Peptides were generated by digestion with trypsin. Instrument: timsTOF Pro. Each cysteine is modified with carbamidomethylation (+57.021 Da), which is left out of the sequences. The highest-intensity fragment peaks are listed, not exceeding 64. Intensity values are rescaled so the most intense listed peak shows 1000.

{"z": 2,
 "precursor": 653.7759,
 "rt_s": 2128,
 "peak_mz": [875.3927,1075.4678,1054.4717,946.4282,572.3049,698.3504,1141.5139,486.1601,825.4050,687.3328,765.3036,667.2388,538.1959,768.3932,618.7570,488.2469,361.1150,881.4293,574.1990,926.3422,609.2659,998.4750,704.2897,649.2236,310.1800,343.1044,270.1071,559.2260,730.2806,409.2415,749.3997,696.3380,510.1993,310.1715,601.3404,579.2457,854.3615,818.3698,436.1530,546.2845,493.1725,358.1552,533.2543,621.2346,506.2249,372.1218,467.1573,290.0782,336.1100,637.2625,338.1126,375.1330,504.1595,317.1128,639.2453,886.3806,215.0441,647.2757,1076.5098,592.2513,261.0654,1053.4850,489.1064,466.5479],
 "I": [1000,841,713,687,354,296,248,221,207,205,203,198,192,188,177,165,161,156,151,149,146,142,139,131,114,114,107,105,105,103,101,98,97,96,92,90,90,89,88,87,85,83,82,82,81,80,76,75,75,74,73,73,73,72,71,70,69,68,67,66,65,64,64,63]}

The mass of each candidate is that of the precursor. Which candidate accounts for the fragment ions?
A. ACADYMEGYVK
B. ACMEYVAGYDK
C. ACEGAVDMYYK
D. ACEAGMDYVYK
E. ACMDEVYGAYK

D = ACEAGMDYVYK. How many b and y ions does each candidate match? 2 for A, 1 for B, 5 for C, 8 for D and 3 for E.

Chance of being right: 99%
Interpreted peaks:
ion	m/z
y2	310.1715
b3-H2O	343.1044
b3	361.1150
internal-AGMD	375.1330
y3	409.2415
internal-GMDY	467.1573
y4	572.3049
y5	687.3328
y6	818.3698
y7	875.3927
y8	946.4282
y9	1075.4678